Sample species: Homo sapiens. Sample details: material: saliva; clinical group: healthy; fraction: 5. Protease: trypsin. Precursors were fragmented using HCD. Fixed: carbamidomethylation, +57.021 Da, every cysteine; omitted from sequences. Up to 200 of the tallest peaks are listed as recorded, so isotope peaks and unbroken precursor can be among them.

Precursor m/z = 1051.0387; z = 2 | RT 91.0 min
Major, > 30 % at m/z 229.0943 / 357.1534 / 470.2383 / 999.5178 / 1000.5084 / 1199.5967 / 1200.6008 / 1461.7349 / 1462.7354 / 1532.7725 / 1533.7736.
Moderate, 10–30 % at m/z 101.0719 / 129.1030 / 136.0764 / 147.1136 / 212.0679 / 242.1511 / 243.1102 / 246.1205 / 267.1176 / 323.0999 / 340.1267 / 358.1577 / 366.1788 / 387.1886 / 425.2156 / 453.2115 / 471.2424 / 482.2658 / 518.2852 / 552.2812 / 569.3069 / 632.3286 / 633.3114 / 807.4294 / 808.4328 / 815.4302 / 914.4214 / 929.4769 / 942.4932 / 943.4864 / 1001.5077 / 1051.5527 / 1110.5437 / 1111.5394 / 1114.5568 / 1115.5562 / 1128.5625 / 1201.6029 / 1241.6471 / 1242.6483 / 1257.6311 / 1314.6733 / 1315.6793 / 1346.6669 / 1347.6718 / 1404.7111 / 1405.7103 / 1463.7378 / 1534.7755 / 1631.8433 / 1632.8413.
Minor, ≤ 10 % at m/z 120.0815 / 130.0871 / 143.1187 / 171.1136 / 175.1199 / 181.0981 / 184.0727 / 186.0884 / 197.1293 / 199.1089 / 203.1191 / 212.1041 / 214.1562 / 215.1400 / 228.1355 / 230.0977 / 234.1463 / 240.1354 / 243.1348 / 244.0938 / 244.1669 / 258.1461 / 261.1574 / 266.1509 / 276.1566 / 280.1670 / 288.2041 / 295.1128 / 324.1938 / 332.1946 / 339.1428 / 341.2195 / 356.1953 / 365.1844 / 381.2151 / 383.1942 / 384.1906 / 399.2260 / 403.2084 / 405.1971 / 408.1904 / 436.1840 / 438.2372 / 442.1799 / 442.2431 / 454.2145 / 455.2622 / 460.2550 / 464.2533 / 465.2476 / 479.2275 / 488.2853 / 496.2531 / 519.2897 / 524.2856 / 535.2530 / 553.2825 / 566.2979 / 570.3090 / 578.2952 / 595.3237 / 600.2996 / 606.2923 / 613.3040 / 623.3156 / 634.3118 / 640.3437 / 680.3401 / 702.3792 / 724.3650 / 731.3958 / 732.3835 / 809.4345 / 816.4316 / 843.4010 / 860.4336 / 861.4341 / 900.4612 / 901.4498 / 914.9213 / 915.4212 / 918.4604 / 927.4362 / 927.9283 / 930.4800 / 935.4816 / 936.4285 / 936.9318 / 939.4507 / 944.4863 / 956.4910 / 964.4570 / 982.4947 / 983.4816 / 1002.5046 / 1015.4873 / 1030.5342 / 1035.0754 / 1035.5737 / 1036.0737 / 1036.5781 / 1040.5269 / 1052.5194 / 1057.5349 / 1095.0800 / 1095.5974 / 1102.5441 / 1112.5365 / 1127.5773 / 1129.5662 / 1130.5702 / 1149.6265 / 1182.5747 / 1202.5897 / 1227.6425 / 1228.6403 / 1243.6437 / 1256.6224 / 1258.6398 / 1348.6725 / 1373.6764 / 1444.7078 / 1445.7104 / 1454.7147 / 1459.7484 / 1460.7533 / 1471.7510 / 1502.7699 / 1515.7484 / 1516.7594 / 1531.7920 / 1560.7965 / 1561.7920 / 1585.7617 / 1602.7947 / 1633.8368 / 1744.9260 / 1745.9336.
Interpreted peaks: b3 357.1534, b4 470.2383, y14 1532.7725, y9 1000.5084, y13 1461.7349, y14 13C 1533.7736, y13 13C 1462.7354, b2 229.0943, y11 1241.6471, imm. Q 101.0719, y15 1631.8433, b3-NH3 340.1267, y5 633.3114, y15 13C 1632.8413, y15-H2O^2+ 807.4294, b5 569.3069, y10 1128.5625, y9 13C 1001.5077, b4-NH3 453.2115, y11 13C 1242.6483, b5-NH3 552.2812, y10-NH3 1111.5394, y14 13C2 1534.7755, y12 1404.7111, internal QL 242.1511, b4 13C 471.2424, y8 943.4864, b3 13C 358.1577, y4 518.2852, y1 147.1136, y1-H2O 129.1030, y12 13C 1405.7103, internal NQ 243.1102, y13 13C2 1463.7378, y3-H2O 387.1886, b2-NH3 212.0679, imm. Y 136.0764, y10-H2O 1110.5437, y10 13C 1129.5662, b6-NH3 623.3156, y2 276.1566, internal VA 171.1136, a4 442.2431, y16 13C 1745.9336, internal QLV 341.2195, y16 1744.9260, internal NQL 356.1953, y15 13C2 1633.8368, b8-NH3 843.4010, y10-NH3 13C 1112.5365, y3 405.1971, internal LE 243.1348, y2-H2O 258.1461, y1-NH3 130.0871, b8 860.4336, y8 13C 944.4863, y9-H2O 982.4947, y5 13C 634.3118, internal LE-CO 215.1400, b5 13C 570.3090, b6 640.3437, y14-NH3 1515.7484, y6 732.3835, y11 13C2 1243.6437, b5-NH3 13C 553.2825, internal NQLV 455.2622, y14-NH3 13C 1516.7594, b4-NH3 13C 454.2145, internal PN 212.1041, b9-NH3 956.4910, y4 13C 519.2897, y9-NH3 983.4816, internal QL-CO 214.1562, y9 13C2 1002.5046, b2 13C 230.0977, b3-H2O 339.1428, y13-NH3 1444.7078, internal QG 186.0884, y10 13C2 1130.5702, b7-NH3 680.3401, b8 13C 861.4341, internal VA-CO 143.1187, internal VAG 228.1355, y13-NH3 13C 1445.7104
Top candidate: NNQLVAGYLQGPNVN[Deamidated]LEEK - 90% / NNQLVAGYLQGPN[Deamidated]VNLEEK - 5%
PTMs: deamidation on N15; Formula: C91H145N25O32; Precursor error: +6.7 ppm; Backbone bonds with an ion: 16 of 18; From protein: Interleukin-1 receptor antagonist protein (IL1RN, P18510); Protein positions: 52-70; Residues the ladder does not order: P12-N13